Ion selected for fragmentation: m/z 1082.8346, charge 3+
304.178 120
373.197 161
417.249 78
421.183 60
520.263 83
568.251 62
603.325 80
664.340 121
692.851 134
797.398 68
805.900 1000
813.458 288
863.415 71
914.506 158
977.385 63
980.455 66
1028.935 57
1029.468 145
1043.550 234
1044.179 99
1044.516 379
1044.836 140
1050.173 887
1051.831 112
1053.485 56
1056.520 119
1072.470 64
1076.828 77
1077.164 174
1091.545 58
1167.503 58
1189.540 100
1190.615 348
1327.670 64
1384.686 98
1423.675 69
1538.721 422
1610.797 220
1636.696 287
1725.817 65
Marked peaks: y3+ +IER (417.25) | y4+ +W (603.33) | y6+ +PI (813.46) | y7+ +T (914.51) | y8+ +E (1043.55) | y9+ +F (1190.62) | y10+ +H (1327.67) | y10++ (664.34) | y11+ +G (1384.69) | y11++ (692.85) | y13+ +PE (1610.80) | y13++ (805.90) | y14+ +D (1725.82) | y14++ (863.42) | y18++ (1029.47) | b2+ +RF (304.18) | b8+ (977.39) | b10+ +LV (1189.54) | b15+ (1636.70) | b19++ (1028.94) | y13-NH3++ (797.40) | b3-H3PO4+ (373.20) | b4-H3PO4+ (520.26) | b9-H2O+ (1072.47) | b10-H3PO4+ (1091.55) | b14-H3PO4+ (1423.68) | b15-H3PO4+ (1538.72) | b20-H3PO4++ (1053.49) | parent-H3PO4+++ (1050.17) | parent-H2O+++ (1076.83) | parent-NH3+++ (1077.16) | int. PEGH (421.18) | int. PEGHF (568.25)
Matches:
#1 RFS[Phospho]FSGNTLVSSSADPEGHFETPIWIER (prob. 80%)
#2 RFSFS[Phospho]GNTLVSSSADPEGHFETPIWIER (prob. 15%)
#3 RFSFSGNT[Phospho]LVSSSADPEGHFETPIWIER (prob. 5%)
The doubt is over which residue is modified.
Protein match: Neutral alpha-glucosidase AB (GANAB, Q14697) | Position in protein: 864-891 | Taxon: Homo sapiens | Precursor neutral mass: 3245.482 Da

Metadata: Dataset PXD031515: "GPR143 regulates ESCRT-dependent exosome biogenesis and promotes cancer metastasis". The sample derives from Homo sapiens. Data acquired on Q Exactive.